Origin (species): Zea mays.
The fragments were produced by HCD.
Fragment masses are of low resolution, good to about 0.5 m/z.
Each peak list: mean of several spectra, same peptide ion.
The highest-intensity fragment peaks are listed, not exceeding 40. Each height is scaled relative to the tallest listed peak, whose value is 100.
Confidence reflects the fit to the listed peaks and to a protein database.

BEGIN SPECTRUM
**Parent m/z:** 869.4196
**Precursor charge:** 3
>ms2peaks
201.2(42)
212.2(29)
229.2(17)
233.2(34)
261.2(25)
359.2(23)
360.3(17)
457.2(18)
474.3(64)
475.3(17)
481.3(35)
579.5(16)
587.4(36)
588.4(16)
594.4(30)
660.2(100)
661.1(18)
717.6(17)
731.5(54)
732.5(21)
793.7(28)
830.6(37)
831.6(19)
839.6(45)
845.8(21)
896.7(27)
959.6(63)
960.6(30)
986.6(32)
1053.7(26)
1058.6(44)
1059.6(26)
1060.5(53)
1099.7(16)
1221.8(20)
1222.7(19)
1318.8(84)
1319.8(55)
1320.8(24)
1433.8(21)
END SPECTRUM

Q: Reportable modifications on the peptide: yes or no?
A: Yes (oxidation on M5).

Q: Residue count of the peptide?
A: Its length is 23 residues.

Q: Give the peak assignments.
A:
201.2: a2
229.2: b2
481.3: y4
587.4: b5 or b11++
594.4: y5
660.2: y11++
717.6: y12++
731.5: y6
732.5: y6 isotope
793.7: y21+++
830.6: y7
831.6: y7 isotope
845.8: y15++
896.7: y16++
959.6: y8
960.6: y8 isotope
1058.6: y9
1059.6: y9 isotope
1060.5: b10
1221.8: y10
1222.7: y10 isotope
1318.8: y11
1319.8: y11 isotope
1433.8: y12

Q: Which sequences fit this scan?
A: DLPNM[+15.9949]DITGSLDPYVEVHLGNYK (99%)

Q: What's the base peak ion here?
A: For m/z 660.2, the assignment is y11++: the last 11 residues (PYVEVHLGNYK), charge 2+.

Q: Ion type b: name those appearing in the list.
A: b2 and b10.

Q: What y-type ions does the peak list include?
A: y4, y5, y6, y7, y8, y9, y10, y11, y12, y15, y16 and y21.

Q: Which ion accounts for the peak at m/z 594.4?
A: mz=594.4; ion=y5; description=the last 5 residues (LGNYK), charge 1+